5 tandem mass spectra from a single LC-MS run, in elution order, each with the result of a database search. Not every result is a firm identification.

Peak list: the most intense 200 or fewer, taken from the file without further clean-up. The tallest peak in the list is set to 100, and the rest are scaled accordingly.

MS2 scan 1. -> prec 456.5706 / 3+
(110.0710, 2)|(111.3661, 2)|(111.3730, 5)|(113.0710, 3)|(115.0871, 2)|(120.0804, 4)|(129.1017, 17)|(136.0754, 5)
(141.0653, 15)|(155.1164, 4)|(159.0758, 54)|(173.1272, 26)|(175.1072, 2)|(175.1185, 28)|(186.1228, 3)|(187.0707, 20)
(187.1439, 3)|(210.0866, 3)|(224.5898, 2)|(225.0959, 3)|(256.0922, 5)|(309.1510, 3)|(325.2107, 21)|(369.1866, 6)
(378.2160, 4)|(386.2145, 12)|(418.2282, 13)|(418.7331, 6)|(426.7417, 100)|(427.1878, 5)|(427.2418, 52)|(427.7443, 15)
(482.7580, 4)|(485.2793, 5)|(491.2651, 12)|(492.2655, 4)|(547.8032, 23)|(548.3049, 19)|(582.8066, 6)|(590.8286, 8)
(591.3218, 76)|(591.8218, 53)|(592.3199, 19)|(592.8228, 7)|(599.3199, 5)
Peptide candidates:
* DASLQ(+0.98)PRNVPNR	confident, 99%
PTMs: deamidation on Q5; Molecular formula: C56H94N20O20; From protein: E3 ubiquitin-protein ligase RNF114 (RNF114, Q9Y508); Protein positions: 127-138; Species: Homo sapiens; Measured neutral mass: 1366.690 Da
Fragment annotation: a2 159.0758 | y1 175.1185 | b2 187.0707 | b3-H2O 256.0922 | y3-NH3 369.1866 | y6 2+ 378.2160 | y3 386.2145 | y7-NH3 2+ 418.2282 | y7-NH3 2+ iso1 418.7331 | y7 2+ 426.7417 | y7 2+ iso1 427.2418 | y7 2+ iso2 427.7443 | y4 485.2793 | y8 2+ 491.2651 | y9 2+ 547.8032 | y9 2+ iso1 548.3049 | y10-NH3 2+ 582.8066 | y10 2+ 591.3218 | y10 2+ iso1 591.8218 | y10 2+ iso2 592.3199 | y10 2+ iso3 592.8228 | y5 599.3199

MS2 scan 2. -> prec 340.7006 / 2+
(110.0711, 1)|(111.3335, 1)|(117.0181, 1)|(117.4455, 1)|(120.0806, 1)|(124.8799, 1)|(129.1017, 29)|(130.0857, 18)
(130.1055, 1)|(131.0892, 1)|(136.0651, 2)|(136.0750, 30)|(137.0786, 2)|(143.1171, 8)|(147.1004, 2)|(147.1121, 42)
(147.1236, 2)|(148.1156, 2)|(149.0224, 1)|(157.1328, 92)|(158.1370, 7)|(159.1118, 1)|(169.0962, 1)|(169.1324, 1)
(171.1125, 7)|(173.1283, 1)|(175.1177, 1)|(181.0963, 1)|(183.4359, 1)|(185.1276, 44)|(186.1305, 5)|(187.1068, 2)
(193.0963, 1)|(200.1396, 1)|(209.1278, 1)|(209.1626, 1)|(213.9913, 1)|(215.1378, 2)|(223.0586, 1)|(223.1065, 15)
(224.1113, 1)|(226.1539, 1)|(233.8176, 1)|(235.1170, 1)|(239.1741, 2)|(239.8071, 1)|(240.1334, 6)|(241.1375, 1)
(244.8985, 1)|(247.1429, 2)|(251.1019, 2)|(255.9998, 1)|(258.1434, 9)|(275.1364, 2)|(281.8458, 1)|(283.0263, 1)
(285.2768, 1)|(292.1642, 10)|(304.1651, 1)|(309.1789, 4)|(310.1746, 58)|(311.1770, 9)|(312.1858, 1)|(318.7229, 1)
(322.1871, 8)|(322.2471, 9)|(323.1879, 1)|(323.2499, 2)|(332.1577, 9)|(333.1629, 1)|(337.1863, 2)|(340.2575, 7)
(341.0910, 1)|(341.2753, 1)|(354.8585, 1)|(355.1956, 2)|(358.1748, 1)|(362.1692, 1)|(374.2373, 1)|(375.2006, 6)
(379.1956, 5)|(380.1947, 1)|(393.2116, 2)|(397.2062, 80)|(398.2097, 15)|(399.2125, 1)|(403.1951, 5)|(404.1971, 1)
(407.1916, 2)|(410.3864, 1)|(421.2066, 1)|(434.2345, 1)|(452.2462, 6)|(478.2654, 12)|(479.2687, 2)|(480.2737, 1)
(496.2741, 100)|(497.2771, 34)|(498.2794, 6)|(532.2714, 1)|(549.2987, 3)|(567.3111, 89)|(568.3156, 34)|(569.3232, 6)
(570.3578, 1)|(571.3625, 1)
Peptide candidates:
* LAVSYK	confident, 99%
PTMs: none; Molecular formula: C32H53N7O9; Measured neutral mass: 679.387 Da
Fragment annotation: y1-H2O 129.1017 | y1-NH3 130.0857 | y1-H2O iso1 130.1055 | y1-NH3 iso1 131.0892 | imm(Y) 136.0750 | imm(Y) iso1 137.0786 | int AV-CO 143.1171 | y1 147.1121 | y1 iso1 148.1156 | a2 157.1328 | a2 iso1 158.1370 | int VS-CO 159.1118 | int VS-H2O 169.0962 | int AV 171.1125 | b2 185.1276 | b2 iso1 186.1305 | int VS 187.1068 | int SY-CO 223.1065 | int SY-CO iso1 224.1113 | int AVS-H2O 240.1334 | int AVS-H2O iso1 241.1375 | int SY 251.1019 | int AVS 258.1434 | y2-H2O 292.1642 | y2 310.1746 | y2 iso1 311.1770 | y3-H2O 379.1956 | y3 397.2062 | y3 iso1 398.2097 | y3 iso2 399.2125 | int AVSY 421.2066 | y4-H2O 478.2654 | y4-H2O iso1 479.2687 | y4-H2O iso2 480.2737 | y4 496.2741 | y4 iso1 497.2771 | y4 iso2 498.2794 | y5-H2O 549.2987 | y5 567.3111 | y5 iso1 568.3156 | y5 iso2 569.3232

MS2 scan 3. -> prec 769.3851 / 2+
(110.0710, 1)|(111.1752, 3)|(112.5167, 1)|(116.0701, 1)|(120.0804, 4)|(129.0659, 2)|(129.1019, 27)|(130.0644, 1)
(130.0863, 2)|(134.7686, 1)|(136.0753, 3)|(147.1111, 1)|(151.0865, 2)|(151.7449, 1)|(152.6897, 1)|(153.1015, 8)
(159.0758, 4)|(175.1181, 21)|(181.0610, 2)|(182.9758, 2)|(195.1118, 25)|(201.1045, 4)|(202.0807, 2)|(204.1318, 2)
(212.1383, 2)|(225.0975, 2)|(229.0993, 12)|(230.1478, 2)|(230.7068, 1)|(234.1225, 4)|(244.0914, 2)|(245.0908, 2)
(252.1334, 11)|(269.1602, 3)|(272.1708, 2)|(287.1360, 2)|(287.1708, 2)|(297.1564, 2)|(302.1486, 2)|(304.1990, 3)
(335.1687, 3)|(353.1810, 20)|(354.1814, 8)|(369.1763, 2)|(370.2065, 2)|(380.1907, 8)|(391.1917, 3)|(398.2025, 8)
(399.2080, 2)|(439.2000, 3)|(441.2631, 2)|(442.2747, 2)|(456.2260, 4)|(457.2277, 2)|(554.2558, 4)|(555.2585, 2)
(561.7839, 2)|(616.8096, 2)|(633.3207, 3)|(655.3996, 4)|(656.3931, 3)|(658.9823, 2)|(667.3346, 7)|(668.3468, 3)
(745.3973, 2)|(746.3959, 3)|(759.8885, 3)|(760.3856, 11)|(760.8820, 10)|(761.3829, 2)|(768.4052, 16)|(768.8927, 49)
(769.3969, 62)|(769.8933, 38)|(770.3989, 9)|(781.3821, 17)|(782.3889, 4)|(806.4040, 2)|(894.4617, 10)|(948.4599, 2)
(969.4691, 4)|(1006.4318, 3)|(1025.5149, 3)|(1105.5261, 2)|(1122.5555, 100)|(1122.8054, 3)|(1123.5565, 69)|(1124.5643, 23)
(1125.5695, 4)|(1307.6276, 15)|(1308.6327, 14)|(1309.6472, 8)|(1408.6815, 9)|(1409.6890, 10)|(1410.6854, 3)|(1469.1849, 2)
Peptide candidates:
* KTGQPMINLYTDR picked at isotope +1	leaning, 65%
* KTGQ(+0.98)PMINLYTDR	doubtful, 20%
The extra dalton could be deamidation or an isotope peak.
From protein: RNA-binding protein FUS (FUS, P35637); Protein positions: 316-328; Species: Homo sapiens; Measured neutral mass: 1536.756 Da (M+1 peak)
Fragment annotation (best match): imm(Y) 136.0753 | int TG 159.0758 | y1 175.1181 | int PM-CO 201.1045 | b2-H2O 212.1383 | int PM 229.0993 | b2 230.1478 | b3-H2O 269.1602 | int TGQ 287.1360 | b3 287.1708 | y3 391.1917 | b4-NH3 398.2025 | b4-NH3 iso1 399.2080 | int PMIN 456.2260 | int PMIN iso1 457.2277 | y4 554.2558 | y4 iso1 555.2585 | y9 2+ 561.7839 | y10-H2O 2+ 616.8096 | y5 667.3346 | prec-H2O 2+ 759.8885 | prec-NH3 2+ 760.3856 | prec-NH3 2+ iso1 760.8820 | prec-NH3 2+ iso2 761.3829 | prec 2+ 768.8927 | prec 2+ iso1 769.3969 | prec 2+ iso2 769.8933 | prec 2+ iso3 770.3989 | y6 781.3821 | y6 iso1 782.3889 | y7 894.4617 | y8 1025.5149 | y9-NH3 1105.5261 | y9 1122.5555 | y9 iso1 1123.5565 | y9 iso2 1124.5643 | y9 iso3 1125.5695 | y11 1307.6276 | y11 iso1 1308.6327 | y11 iso2 1309.6472 | y12 1408.6815 | y12 iso1 1409.6890 | y12 iso2 1410.6854

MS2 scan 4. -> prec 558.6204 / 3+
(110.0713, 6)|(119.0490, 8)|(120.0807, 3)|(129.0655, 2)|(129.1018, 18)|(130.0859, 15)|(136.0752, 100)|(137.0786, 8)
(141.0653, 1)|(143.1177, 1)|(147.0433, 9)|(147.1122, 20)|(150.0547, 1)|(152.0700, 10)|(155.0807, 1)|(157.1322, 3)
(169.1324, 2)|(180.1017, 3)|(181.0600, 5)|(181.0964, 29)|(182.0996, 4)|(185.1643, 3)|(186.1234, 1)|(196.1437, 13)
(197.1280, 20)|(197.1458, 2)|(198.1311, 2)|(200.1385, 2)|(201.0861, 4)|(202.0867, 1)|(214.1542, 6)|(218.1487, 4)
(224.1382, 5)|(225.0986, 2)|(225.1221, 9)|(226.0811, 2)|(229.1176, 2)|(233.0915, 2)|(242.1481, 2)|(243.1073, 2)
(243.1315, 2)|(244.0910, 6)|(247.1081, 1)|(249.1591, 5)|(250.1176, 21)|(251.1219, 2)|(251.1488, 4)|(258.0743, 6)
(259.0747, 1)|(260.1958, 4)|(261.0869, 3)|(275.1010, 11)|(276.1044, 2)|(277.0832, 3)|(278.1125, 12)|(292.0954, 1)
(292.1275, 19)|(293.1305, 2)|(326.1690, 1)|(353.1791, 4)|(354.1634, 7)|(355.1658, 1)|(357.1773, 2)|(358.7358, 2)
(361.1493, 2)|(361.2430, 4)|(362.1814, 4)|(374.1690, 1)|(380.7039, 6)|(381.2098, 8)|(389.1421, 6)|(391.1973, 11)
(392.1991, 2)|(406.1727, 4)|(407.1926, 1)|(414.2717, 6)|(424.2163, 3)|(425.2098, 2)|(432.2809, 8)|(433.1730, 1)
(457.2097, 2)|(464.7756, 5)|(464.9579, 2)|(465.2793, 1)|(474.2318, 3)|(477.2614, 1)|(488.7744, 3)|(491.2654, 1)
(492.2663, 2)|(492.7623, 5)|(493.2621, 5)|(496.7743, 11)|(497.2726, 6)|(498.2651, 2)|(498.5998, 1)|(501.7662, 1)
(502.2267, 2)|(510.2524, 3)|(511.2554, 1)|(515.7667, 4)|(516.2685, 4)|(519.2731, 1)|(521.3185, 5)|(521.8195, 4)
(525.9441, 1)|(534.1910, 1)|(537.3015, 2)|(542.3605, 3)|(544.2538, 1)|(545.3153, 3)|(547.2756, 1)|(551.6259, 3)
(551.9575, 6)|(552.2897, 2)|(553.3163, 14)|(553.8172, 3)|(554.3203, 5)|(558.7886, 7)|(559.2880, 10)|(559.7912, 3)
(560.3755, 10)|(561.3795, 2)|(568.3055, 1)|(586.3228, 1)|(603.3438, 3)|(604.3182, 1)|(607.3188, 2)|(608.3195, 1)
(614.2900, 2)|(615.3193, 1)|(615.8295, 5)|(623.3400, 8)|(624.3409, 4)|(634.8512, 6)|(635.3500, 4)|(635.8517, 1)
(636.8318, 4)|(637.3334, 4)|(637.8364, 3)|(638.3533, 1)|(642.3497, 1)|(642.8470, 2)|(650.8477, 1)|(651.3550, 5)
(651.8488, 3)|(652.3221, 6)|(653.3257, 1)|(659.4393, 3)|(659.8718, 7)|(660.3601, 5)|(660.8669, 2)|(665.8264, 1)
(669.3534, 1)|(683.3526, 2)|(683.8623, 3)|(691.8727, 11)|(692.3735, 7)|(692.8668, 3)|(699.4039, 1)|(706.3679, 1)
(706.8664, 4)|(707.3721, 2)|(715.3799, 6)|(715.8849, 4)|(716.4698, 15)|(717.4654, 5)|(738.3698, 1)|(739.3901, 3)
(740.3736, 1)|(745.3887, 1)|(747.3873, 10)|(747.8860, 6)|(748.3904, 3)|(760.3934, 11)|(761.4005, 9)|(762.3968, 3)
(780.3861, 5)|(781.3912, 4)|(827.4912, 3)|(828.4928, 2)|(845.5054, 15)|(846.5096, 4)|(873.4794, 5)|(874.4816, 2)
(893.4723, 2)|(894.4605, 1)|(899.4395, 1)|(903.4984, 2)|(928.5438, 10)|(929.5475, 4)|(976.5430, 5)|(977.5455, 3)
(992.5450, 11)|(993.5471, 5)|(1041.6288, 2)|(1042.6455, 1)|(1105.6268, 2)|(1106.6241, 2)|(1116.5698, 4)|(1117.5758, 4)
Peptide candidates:
* YQNYIM(+15.99)EGVKATIK	confident, 99%
PTMs: oxidation on M6; Molecular formula: C75H120N18O23S; From protein: E3 ubiquitin-protein ligase RNF114 (RNF114, Q9Y508); Protein positions: 113-126; Species: Homo sapiens; Measured neutral mass: 1672.839 Da
Fragment annotation: y1-H2O 129.1018 | y1-NH3 130.0859 | imm(Y) 136.0752 | imm(Y) iso1 137.0786 | y1 147.1122 | int KA 200.1385 | int QN 243.1073 | int NY-CO 250.1176 | int NY-CO iso1 251.1219 | int M(+15.99)E-H2O 259.0747 | y2 260.1958 | b2-NH3 275.1010 | b2-NH3 iso1 276.1044 | int M(+15.99)E 277.0832 | int NY 278.1125 | b2 292.1275 | b2 iso1 293.1305 | y7 2+ 358.7358 | y3 361.2430 | b3-NH3 389.1421 | int NYI 391.1973 | int NYI iso1 392.1991 | b3 406.1727 | y4-H2O 414.2717 | y4 432.2809 | int M(+15.99)EGV 433.1730 | y9-CH4SO 2+ 464.7756 | y9-CH4SO 2+ iso1 465.2793 | y9 2+ 496.7743 | y9 2+ iso1 497.2726 | y10-CH4SO 2+ 521.3185 | y10-CH4SO 2+ iso1 521.8195 | y5-H2O 542.3605 | y10 2+ 553.3163 | y10 2+ iso1 553.8172 | y5 560.3755 | y5 iso1 561.3795 | y11 2+ 634.8512 | y11 2+ iso1 635.3500 | y11 2+ iso2 635.8517 | y6 659.4393 | y12-CH4SO 2+ 659.8718 | y12-NH3 2+ 683.3526 | y12 2+ 691.8727 | y12 2+ iso1 692.3735 | y7 716.4698 | y13-NH3 2+ 747.3873 | y13-NH3 2+ iso1 747.8860 | y13-NH3 2+ iso2 748.3904 | y8-H2O 827.4912 | y8-H2O iso1 828.4928 | y8 845.5054 | y8 iso1 846.5096 | y9-CH4SO 928.5438 | y9-CH4SO iso1 929.5475 | y9 992.5450 | y9 iso1 993.5471 | y10-CH4SO 1041.6288 | y10 1105.6268 | y10 iso1 1106.6241

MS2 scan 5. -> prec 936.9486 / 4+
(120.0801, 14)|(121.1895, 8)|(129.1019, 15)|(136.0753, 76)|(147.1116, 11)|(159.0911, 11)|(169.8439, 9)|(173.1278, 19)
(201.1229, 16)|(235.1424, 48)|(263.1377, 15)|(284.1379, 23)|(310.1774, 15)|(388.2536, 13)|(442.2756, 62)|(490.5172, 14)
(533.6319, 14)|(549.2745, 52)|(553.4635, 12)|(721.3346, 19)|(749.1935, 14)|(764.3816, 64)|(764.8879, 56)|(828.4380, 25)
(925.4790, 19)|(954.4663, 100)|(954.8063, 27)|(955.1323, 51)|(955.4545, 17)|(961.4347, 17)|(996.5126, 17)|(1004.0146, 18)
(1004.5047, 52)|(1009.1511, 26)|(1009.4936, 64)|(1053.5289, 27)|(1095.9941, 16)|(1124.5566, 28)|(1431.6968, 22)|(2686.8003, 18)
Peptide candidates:
* YVEAAWYPWWEQQGFFKPEYGRPNVSAANPR picked at isotope +1	tentative, 55%
Measured neutral mass: 3743.765 Da (M+1 peak)
Fragment annotation: imm(F) 120.0801 | imm(Y) 136.0753 | imm(W) 159.0911 | a2 235.1424 | b2 263.1377 | y14 2+ 764.3816 | y14 2+ iso1 764.8879 | y8 828.4380 | y9 925.4790 | y24 3+ 954.4663 | y24 3+ iso1 954.8063 | y24 3+ iso2 955.1323 | y18 2+ 1004.0146

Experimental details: The biological material was derived from Homo sapiens. Peptides were produced with trypsin as the protease. MS/MS fragmentation: HCD.